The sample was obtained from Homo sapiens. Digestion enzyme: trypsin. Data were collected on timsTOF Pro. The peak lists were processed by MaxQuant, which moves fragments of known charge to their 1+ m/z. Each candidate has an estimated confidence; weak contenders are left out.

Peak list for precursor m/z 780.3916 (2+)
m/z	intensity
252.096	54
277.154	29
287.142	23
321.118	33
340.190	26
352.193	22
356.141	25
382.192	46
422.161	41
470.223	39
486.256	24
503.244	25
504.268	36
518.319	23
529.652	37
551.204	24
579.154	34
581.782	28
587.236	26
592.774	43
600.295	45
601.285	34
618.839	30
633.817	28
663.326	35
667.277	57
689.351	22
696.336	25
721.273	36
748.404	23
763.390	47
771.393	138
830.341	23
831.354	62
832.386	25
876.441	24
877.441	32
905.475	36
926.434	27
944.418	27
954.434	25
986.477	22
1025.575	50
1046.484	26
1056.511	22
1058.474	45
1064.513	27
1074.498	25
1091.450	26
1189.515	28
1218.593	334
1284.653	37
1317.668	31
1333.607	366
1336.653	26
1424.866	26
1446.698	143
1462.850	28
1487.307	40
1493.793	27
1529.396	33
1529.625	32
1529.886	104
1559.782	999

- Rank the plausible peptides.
  LLDGPSTEKDLDEK
How sure: secure, 99%

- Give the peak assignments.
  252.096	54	?
277.154	29	?
287.142	23	?
321.118	33	?
340.190	26	?
352.193	22	?
356.141	25	?
382.192	46	?
422.161	41	?
470.223	39	?
486.256	24	y4-H2O
503.244	25	?
504.268	36	y4
518.319	23	?
529.652	37	?
551.204	24	?
579.154	34	?
581.782	28	?
587.236	26	?
592.774	43	?
600.295	45	?
601.285	34	y5-H2O
618.839	30	?
633.817	28	b12-H2O 2+
663.326	35	?
667.277	57	?
689.351	22	?
696.336	25	?
721.273	36	?
748.404	23	?
763.390	47	?
771.393	138	p-H2O 2+
830.341	23	?
831.354	62	?
832.386	25	?
876.441	24	y7
877.441	32	?
905.475	36	?
926.434	27	?
944.418	27	?
954.434	25	?
986.477	22	?
1025.575	50	?
1046.484	26	y9-H2O
1056.511	22	b10
1058.474	45	?
1064.513	27	y9
1074.498	25	?
1091.450	26	?
1189.515	28	?
1218.593	334	y11
1284.653	37	b12
1317.668	31	?
1333.607	366	y12
1336.653	26	?
1424.866	26	?
1446.698	143	y13
1462.850	28	?
1487.307	40	?
1493.793	27	?
1529.396	33	?
1529.625	32	?
1529.886	104	?
1559.782	999	p